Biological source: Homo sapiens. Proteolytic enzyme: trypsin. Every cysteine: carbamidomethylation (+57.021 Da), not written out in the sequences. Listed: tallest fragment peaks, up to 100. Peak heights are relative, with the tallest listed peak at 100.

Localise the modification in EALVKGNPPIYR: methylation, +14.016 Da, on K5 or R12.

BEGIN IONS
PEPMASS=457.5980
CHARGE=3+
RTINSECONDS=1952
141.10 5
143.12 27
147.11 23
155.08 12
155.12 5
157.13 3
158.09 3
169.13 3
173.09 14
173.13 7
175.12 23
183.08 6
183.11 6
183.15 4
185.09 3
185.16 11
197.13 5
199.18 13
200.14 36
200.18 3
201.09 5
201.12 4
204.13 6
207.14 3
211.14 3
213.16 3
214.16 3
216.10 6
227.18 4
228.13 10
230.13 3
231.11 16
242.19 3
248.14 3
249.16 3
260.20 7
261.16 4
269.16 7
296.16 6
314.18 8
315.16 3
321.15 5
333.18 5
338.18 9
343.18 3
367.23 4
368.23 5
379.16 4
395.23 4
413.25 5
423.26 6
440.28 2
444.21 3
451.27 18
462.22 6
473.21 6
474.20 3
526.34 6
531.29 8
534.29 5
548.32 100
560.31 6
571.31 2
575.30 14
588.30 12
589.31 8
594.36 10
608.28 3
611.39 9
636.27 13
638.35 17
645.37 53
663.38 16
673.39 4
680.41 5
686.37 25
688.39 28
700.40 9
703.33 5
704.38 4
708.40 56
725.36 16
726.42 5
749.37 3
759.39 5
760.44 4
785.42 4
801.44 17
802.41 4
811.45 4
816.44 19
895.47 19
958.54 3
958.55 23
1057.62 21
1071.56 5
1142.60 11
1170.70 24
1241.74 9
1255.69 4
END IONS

It sits on K5: EALVK(me)GNPPIYR. The modification must be on K5, not on R12, to fit y1 at 175.12, y4 at 548.32 and y5 at 645.37.

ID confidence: 90%
Matched peaks:
158.09 y1-17
173.09 a2
175.12 y1
183.08 b2-18
183.15 internal PI-28
185.16 internal LV-28
200.14 internal K(me)G
201.09 b2
211.14 internal PI
213.16 internal LV
242.19 internal VK(me)
296.16 b3-18
314.18 internal K(me)GN
321.15 y2-17
338.18 y2
395.23 b4-18
413.25 internal VK(me)GN
451.27 y3
531.29 y4-17
548.32 y4
594.36 b6-18
645.37 y5
708.40 b7-18
726.42 b7
816.44 y7
958.55 y8
1057.62 y9
1170.70 y10
1241.74 y11